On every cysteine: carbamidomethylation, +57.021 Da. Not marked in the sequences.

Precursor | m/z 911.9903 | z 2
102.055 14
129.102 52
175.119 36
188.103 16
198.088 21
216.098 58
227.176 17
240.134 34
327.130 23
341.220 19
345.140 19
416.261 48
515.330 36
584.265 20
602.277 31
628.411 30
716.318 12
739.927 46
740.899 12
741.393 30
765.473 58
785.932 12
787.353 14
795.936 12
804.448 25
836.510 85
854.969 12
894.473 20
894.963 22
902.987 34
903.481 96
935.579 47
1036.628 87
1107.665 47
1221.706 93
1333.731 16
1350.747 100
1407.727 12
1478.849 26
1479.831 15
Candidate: NTEKENATVAHLVGALR
Estimated confidence: 99%
Mods: none | Chemical formula: C77H131N25O26 | Monoisotopic mass: 1821.9697 Da | Mass error: -2.0 ppm | Matched intensity: 85% | Cleavages seen: 14 of 16 | Source protein: FAS-associated death domain protein (FADD, Q13158)
Annotation:
1350.747,y13
903.481,precursor-NH3^2+
1221.706,y12
1036.628,y10
836.510,y8
216.098,b2
765.473,y7
416.261,y4
935.579,y9
1107.665,y11
739.927,y14^2+
515.330,y5
175.119,y1
902.987,precursor-H2O^2+
602.277,b5
628.411,y6
1478.849,y14
804.448,y15^2+
327.130,b3-H2O
198.088,b2-H2O
584.265,b5-H2O
345.140,b3
341.220,int(LVGA)
188.103,a2
1333.731,y13-NH3
102.055,E immonium
787.353,b7
1407.727,b13
795.936,y15-NH3^2+
854.969,y16^2+
716.318,b6

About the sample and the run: The origin of the sample is Homo sapiens. Conditions of this sample: material: liver tissue; method: LC-MS/MS, Q Exactive HF. The digest was prepared with trypsin. Fragmented by HCD.